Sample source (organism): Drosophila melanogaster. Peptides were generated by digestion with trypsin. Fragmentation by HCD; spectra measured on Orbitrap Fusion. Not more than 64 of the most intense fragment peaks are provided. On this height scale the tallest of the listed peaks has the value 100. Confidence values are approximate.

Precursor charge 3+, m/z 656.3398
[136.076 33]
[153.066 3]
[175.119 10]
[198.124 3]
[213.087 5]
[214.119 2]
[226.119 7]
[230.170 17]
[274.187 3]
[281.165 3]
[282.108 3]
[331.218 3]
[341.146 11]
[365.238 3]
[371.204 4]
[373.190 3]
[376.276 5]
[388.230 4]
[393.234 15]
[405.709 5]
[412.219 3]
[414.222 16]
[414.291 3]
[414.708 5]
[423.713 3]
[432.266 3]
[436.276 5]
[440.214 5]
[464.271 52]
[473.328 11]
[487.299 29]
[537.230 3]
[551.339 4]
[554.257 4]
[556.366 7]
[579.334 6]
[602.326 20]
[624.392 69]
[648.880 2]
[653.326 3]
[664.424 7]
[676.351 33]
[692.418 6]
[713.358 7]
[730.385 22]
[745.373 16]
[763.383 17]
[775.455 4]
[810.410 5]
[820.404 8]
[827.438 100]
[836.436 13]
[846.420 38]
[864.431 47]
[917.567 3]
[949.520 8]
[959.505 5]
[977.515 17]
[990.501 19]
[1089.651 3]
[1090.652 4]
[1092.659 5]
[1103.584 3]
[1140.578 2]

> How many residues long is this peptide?
The peptide has 15 residues.

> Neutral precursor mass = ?
Using (m/z − 1.00728) × 3, the mass is 1965.998 Da.

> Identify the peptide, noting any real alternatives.
[TMT6plex]-YAPDSTLYPQDVNVR
Probability correct: 0.99

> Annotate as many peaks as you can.
y7: 827.44
b2: 464.27
b6: 864.43
b6-H2O: 846.42
imm Y: 136.08
b4: 676.35
y4: 487.30
y6: 730.39
y5: 602.33
y8: 990.50
b5: 763.38
b7: 977.52
cleaved tag: 230.17
b5-H2O: 745.37
y7^2+: 414.22
b1: 393.23
a6: 836.44
internal-PQD: 341.15
y1: 175.12
a7: 949.52
internal-PQ: 226.12
y6-NH3: 713.36
internal-PQDV: 440.21
a2: 436.28
y7-NH3: 810.41
y7-NH3^2+: 405.71
b7-H2O: 959.51
internal-PD: 213.09
y3: 388.23
internal-PQDVN: 554.26
y3-NH3: 371.20
a1: 365.24
internal-PQDVNV: 653.33
y9: 1103.58
internal-PQ-CO: 198.12
y2: 274.19
internal-VN: 214.12
b8: 1140.58

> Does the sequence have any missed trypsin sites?
No.

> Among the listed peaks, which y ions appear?
y1, y2, y3, y4, y5, y6, y7, y8 and y9.

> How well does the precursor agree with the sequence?
Referenced to the computed m/z of 656.3406, the error is -1.2 ppm.

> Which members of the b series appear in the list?
b1, b2, b4, b5, b6, b7 and b8.